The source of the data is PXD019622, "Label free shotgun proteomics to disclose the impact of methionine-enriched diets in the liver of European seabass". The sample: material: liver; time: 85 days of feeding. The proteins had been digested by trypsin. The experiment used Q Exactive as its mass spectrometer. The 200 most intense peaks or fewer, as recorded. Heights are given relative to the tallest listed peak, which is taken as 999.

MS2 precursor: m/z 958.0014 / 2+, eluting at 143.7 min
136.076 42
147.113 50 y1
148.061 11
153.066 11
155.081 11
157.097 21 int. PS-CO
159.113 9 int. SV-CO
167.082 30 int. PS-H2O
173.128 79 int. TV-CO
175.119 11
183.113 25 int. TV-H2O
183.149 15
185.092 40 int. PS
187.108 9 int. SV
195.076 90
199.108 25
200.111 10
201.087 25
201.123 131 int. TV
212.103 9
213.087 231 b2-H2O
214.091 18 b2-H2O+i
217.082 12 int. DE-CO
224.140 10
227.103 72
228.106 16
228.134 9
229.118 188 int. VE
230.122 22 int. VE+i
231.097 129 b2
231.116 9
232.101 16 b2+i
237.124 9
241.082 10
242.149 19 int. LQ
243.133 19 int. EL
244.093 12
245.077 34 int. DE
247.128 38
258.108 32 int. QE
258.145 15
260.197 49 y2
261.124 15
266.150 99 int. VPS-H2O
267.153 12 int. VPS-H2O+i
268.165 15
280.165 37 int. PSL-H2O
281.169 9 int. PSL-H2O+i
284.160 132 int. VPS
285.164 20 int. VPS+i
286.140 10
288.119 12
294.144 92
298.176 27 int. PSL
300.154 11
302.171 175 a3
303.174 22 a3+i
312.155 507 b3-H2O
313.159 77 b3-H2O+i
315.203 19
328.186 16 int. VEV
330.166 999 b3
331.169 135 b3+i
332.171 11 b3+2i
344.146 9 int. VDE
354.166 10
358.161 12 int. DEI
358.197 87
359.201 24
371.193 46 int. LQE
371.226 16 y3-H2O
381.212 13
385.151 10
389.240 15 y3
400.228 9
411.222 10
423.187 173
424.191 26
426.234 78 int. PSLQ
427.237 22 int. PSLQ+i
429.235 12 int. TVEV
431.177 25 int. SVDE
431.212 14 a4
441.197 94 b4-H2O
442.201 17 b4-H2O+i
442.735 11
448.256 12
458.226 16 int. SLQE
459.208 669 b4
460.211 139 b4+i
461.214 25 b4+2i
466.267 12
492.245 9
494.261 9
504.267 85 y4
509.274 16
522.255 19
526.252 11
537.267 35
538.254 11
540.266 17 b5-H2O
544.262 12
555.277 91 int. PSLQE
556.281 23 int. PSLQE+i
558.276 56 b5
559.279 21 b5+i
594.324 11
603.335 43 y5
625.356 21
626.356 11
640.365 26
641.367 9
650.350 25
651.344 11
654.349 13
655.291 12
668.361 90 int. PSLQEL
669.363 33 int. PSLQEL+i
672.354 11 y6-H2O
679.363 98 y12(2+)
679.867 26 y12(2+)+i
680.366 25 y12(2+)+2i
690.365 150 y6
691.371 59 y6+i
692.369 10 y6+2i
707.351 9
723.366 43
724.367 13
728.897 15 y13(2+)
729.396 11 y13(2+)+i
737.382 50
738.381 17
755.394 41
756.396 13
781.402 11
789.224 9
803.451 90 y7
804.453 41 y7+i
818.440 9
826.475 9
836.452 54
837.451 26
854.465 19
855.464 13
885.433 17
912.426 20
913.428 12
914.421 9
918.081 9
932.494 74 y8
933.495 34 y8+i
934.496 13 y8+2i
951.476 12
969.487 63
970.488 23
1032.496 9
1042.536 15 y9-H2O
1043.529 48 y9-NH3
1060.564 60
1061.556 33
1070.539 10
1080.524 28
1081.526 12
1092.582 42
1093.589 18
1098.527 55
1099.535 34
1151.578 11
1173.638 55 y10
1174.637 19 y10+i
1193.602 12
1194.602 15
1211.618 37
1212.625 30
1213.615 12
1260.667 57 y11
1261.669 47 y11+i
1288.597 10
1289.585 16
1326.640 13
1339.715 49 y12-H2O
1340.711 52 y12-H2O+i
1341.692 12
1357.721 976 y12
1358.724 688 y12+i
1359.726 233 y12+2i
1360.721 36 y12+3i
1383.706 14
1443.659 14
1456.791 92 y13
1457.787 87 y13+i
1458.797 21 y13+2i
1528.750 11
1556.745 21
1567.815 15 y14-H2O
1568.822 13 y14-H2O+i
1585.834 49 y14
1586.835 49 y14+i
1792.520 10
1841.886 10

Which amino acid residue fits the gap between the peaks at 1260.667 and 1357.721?
The spacing comes out at 97.054. That corresponds to proline (P), residue mass 97.053.

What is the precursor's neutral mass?
1913.988 Da, obtained as 2 × (m/z − 1.00728).

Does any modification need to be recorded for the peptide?
Yep: acetylation on the N-terminus.

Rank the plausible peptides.
(ac)-STVEVPSLQELSVDEIK 0.99

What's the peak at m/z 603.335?
m/z 603.335, ion y5, the last 5 residues (VDEIK), charge 1+.